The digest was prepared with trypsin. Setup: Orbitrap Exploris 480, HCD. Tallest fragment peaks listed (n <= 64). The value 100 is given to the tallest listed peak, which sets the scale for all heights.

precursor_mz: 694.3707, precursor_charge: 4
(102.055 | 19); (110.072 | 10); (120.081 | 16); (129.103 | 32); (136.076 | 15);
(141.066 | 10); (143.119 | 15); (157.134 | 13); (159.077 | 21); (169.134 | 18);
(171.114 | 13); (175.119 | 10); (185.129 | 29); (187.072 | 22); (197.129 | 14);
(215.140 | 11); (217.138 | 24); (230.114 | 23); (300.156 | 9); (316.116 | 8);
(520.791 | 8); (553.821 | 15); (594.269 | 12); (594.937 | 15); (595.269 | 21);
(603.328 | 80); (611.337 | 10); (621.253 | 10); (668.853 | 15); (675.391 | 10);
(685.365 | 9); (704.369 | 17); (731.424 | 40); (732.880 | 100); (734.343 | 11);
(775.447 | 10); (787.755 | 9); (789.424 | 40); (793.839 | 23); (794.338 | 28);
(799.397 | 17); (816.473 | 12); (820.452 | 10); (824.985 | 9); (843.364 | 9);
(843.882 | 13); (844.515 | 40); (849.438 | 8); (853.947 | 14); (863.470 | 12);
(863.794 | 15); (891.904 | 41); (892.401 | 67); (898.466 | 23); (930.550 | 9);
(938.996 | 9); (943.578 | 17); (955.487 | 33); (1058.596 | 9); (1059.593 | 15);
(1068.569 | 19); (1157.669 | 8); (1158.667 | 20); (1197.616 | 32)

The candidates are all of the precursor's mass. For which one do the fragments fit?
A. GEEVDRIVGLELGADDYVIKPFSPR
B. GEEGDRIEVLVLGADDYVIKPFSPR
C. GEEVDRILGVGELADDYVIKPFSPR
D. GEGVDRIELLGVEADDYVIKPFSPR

Candidate A, GEEVDRIVGLELGADDYVIKPFSPR.

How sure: 0.99
Assignments:
  102.055 imm(E)
  120.081 imm(F)
  136.076 imm(Y)
  143.119 int GL-CO
  159.077 a2
  171.114 int GL
  175.119 y1
  187.072 b2
  300.156 int GLE
  316.116 b3
  553.821 y9++
  603.328 y5
  611.337 y10++
  668.853 y11++
  704.369 y12++
  731.424 y6
  732.880 y13++
  789.424 y14++
  799.397 b7
  820.452 y22+++
  844.515 y7
  853.947 y15++
  863.470 y23+++
  898.466 b8
  938.996 y17++
  943.578 y8
  955.487 b9
  1068.569 b10
  1197.616 b11